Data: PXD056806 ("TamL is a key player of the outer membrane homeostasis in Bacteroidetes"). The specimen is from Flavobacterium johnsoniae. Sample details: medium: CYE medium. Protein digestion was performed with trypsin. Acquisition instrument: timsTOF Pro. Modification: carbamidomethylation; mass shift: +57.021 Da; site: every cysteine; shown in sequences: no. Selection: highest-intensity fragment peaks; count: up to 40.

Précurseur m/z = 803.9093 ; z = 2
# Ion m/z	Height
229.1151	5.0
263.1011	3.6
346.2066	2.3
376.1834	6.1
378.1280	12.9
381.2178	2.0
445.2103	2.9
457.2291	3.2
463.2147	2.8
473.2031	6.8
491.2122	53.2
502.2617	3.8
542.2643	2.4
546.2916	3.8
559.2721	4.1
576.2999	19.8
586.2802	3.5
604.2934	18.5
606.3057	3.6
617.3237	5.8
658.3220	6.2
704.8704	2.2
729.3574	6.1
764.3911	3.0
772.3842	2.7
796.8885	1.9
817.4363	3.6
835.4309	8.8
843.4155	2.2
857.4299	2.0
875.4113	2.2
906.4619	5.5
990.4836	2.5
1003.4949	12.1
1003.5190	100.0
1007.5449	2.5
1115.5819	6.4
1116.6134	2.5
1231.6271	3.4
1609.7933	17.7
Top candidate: IDFDIPAAFAAEAQK
Reliability: 0.99
Mods: none | Elemental formula: C74H111N17O23 | Theoretical neutral mass: 1605.8039 Da | Cleavages seen: 10 of 14 | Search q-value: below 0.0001 | Protein: NAD(P)-binding domain-containing protein (Fjoh_3938, A5FCX2) | Location: 86-100 | Protein's organism: Flavobacterium johnsoniae | Precursor neutral mass: 1605.804 Da
Fragment assignments:
- b2, 229.1151
- internal DF, 263.1011
- y3, 346.2066
- b3, 376.1834
- internal DFD, 378.1280
- a4, 463.2147
- b4-H2O, 473.2031
- b4, 491.2122
- y10++, 502.2617
- y5, 546.2916
- a5, 576.2999
- b5-H2O, 586.2802
- b5, 604.2934
- y6, 617.3237
- y7, 764.3911
- b7, 772.3842
- y8, 835.4309
- b8, 843.4155
- y9, 906.4619
- b9, 990.4836
- y10, 1003.5190
- y11, 1116.6134
- y12, 1231.6271